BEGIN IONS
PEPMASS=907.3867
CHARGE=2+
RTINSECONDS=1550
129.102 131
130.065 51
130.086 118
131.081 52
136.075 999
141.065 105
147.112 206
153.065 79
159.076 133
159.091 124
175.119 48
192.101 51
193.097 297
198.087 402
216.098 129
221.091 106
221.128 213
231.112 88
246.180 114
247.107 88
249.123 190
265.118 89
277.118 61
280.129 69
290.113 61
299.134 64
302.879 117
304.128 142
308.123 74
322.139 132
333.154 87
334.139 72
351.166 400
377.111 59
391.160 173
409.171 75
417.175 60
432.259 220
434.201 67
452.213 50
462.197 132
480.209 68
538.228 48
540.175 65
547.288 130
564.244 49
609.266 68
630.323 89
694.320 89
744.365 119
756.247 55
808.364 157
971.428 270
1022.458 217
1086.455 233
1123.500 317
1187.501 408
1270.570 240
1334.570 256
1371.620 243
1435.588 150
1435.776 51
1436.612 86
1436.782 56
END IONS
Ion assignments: y1 = 147.11, y2 = 246.18, y3 = 432.26, y4 = 547.29, y5 = 694.32, y6 = 808.36, y7 = 971.43, y8 = 1086.46, y9 = 1187.50, y10 = 1334.57, b2 = 159.08, b3 = 216.10, b5 = 480.21, y1-18 = 129.10, y1-17 = 130.09, y5-64 = 630.32, y6-64 = 744.37, y8-64 = 1022.46, y9-64 = 1123.50, y10-64 = 1270.57, y11-64 = 1371.62, b2-18 = 141.07, b3-18 = 198.09, b5-18 = 462.20, b6-18 = 609.27, a2 = 131.08, a5 = 452.21, int GY-28 = 193.10, int GY = 221.09, int TF-28 = 221.13, int TF-18 = 231.11, int YT-18 = 247.11, int TF = 249.12, int YT = 265.12, int SGY-18 = 290.11, int GYT-18 = 304.13, int SGY = 308.12, int GYT = 322.14, int NM[+15.9949]D = 377.11, int SGYT = 409.17, int DYNM[+15.9949] = 540.18, imm Y = 136.08, imm W = 159.09
Shortlist:
1. ASGYTFTDYNM[+15.9949]DWVK (confidence 0.99)
Modifications: oxidation on M11; Chemical formula: C82H112N18O27S; Calculated monoisotopic mass: 1812.7665 Da; Precursor mass error: -4.2 ppm; Share of listed intensity explained: 80%; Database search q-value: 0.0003; From protein: Immunoglobulin heavy variable V1-18 (Ighv1-18, A0A0A6YXN4); Protein positions: 43-57; Neutral mass: 1812.759 Da

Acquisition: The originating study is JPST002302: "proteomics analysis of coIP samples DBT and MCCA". The sample was prepared from Mus musculus. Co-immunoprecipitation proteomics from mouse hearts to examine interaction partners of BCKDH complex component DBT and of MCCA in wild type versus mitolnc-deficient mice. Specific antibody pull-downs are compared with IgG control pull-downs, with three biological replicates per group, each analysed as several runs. Sample conditions: genotype: wild type; treatment: IgG control pull-down. Proteins were digested with trypsin. Instrument and fragmentation method: Q Exactive, HCD.